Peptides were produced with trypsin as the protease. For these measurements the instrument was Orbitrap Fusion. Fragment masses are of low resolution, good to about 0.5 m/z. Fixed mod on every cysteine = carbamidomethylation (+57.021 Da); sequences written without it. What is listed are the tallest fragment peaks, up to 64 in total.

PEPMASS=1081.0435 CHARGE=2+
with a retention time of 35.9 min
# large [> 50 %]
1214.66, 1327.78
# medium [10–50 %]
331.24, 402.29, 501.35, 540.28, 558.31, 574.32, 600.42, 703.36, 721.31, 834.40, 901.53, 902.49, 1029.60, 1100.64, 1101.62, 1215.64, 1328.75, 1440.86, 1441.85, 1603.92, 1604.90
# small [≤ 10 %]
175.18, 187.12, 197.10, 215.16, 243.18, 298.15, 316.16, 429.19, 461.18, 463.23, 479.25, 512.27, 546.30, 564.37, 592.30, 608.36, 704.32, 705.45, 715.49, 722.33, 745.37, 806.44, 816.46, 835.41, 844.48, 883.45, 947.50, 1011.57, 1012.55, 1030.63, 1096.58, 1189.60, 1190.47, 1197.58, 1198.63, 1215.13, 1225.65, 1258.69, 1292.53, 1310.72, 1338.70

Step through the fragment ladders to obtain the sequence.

For the precursor at m/z 1081.0435 in charge state 2+, the neutral mass is 2160.072 Da.

With water plus a proton (19.018) as the starting point, the y ladder from the C-terminus reads:
y1 175.18: +156.16 = R
y? 331.24: +156.06 = a gap (could be R, or G + V, in either order)
y? 402.29: +71.05 = A
y? 501.35: +99.06 = V
y? 600.42: +99.07 = V
y? 715.49: +115.07 = D
y? 844.48: +128.99 = E
y? 901.53: +57.05 = G
y? 1029.60: +128.07 = K/Q
y? 1100.64: +71.04 = A
y? 1214.66: +114.02 = N
y? 1327.78: +113.12 = L/I
y? 1440.86: +113.08 = L/I
y? 1603.92: +163.06 = Y
From the last y ion to the whole peptide (MH+): 557.16 = a gap that this step does not resolve

With a proton (1.007) as the starting point, the b ladder from the N-terminus reads:
b2 243.18: +242.17 = a gap (could be E + L/I, or K/Q + N, in either order)
b? 429.19: +186.01 = a gap (could be W, or A + D, or E + G, or S + V, in either order)
b? 558.31: +129.12 = E
b? 721.31: +163.00 = Y
b? 834.40: +113.09 = L/I
b? 947.50: +113.10 = L/I

That gives [242.17 Da][186.01 Da]EYLLNA(K/Q)GEDVVA[156.06 Da]R; these steps do not settle the rest. Each L may be isoleucine.

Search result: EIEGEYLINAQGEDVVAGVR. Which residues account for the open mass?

Gap 242.17 -> EI (242.127)
Gap 186.01 -> EG (186.064)
Gap 156.06 -> GV (156.090)
Whole peptide: calculated 2160.070 Da, measured 2160.072.

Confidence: 99%
Assigned peaks: 175.18 -> y1 | 331.24 -> y3 | 402.29 -> y4 | 501.35 -> y5 | 600.42 -> y6 | 715.49 -> y7 | 844.48 -> y8 | 901.53 -> y9 | 1029.60 -> y10 | 1100.64 -> y11 | 1214.66 -> y12 | 1327.78 -> y13 | 1440.86 -> y14 | 1603.92 -> y15 | 243.18 -> b2 | 429.19 -> b4 | 558.31 -> b5 | 721.31 -> b6 | 834.40 -> b7 | 947.50 -> b8 | 883.45 -> y9-H2O | 1011.57 -> y10-H2O | 1012.55 -> y10-NH3 | 1197.58 -> y12-NH3 | 1310.72 -> y13-NH3 | 540.28 -> b5-H2O | 703.36 -> b6-H2O | 816.46 -> b7-H2O | 215.16 -> a2 | 806.44 -> a7 | 722.33 -> b6 13C | 835.41 -> b7 13C | 902.49 -> y9 13C | 1030.63 -> y10 13C | 1101.62 -> y11 13C | 1198.63 -> y12-NH3 13C | 1328.75 -> y13 13C | 1441.85 -> y14 13C | 1604.90 -> y15 13C